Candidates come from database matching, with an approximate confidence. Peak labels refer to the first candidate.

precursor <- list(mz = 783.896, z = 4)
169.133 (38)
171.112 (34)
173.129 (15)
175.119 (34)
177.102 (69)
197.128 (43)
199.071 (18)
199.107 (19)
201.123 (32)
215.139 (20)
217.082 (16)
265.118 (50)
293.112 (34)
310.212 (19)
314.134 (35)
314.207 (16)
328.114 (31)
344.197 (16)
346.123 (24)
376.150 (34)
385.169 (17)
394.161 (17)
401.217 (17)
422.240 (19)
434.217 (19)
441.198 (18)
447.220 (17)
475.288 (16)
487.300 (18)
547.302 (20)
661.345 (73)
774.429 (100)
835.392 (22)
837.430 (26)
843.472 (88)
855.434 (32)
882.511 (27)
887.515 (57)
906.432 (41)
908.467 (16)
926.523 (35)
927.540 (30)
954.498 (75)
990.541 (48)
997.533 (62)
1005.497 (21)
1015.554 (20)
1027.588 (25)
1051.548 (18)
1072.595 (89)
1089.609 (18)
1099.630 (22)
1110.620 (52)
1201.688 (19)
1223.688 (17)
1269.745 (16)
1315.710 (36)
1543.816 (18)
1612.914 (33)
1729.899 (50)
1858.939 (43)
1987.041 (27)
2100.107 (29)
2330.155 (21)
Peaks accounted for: 175.119 y1 | 434.217 y3 | 547.302 y4 | 661.345 y5 | 774.429 y6 | 887.515 y7 | 1072.595 y9 | 1315.710 y11 | 1543.816 y13 | 1729.899 y14 | 1858.939 y15 | 1987.041 y16 | 2100.107 y17 | 2330.155 y19 | 177.102 a2 | 314.134 PTD internal | 385.169 PTDA internal
Suggested sequence: GFPTDATLDDIKEWLDDKGQILNIQMR 0.99
PTMs: none
Share of listed intensity explained: 35%
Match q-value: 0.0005
From protein: Lupus La protein homolog (Ssb, G3GU92)
Organism: Cricetulus griseus
Observed mass: 3131.555 Da

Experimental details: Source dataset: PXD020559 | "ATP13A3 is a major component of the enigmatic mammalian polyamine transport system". The sample derives from Cricetulus griseus. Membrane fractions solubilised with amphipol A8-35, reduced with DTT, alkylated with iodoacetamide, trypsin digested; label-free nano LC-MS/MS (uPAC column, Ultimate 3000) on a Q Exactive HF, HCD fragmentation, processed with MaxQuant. Sample conditions: strain: CHO cells; material: cells; extract: membrane fraction. Enzyme: trypsin. The instrument was Q Exactive HF. Peaks come from MaxQuant's processed lists, in which most multiply charged fragments are given as 1+.